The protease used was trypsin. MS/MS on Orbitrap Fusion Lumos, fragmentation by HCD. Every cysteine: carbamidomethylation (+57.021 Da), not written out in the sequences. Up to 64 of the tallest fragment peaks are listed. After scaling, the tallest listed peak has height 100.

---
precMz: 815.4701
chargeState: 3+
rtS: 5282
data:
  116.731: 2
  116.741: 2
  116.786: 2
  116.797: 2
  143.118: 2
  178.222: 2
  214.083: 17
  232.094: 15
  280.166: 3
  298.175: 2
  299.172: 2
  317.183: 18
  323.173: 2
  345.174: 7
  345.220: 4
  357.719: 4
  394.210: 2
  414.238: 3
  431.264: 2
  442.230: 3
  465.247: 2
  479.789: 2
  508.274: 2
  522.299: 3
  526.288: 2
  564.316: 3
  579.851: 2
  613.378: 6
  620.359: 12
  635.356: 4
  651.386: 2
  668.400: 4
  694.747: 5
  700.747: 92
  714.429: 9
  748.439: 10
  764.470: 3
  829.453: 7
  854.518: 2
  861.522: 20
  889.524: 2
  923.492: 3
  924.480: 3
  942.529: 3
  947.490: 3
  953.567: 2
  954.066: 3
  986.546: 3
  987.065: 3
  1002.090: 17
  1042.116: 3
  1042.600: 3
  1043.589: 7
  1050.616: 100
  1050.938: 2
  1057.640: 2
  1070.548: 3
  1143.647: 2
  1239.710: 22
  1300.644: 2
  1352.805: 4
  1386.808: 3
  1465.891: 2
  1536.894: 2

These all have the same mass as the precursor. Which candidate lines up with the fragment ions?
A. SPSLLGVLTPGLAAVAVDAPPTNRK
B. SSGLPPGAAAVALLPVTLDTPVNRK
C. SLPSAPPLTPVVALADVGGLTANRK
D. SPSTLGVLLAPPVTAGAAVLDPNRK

Answer B: SSGLPPGAAAVALLPVTLDTPVNRK. How many b and y ions does each candidate match? 0 for A, 19 for B, 1 for C and 0 for D.

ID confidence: very high
Fragment assignments:
214.083,b3-18
232.094,b3
280.166,int(PVT-18)
298.175,int(PVT)
317.183,a4
323.173,int(PPGA)
345.174,b4
357.719,y6^2+
394.210,int(PPGAA)
414.238,a5
442.230,b5
465.247,int(PPGAAA)
522.299,y9^2+
526.288,int(PVTLD)
613.378,y5
620.359,y11^2+
714.429,y6
829.453,y7
889.524,y17^2+
942.529,y8
953.567,y19^2+
954.066,y19^2+ M+1
1002.090,y20^2+
1042.116,y21-17^2+
1043.589,y9
1050.616,y21^2+
1239.710,y11
1352.805,y12
1465.891,y13
1536.894,y14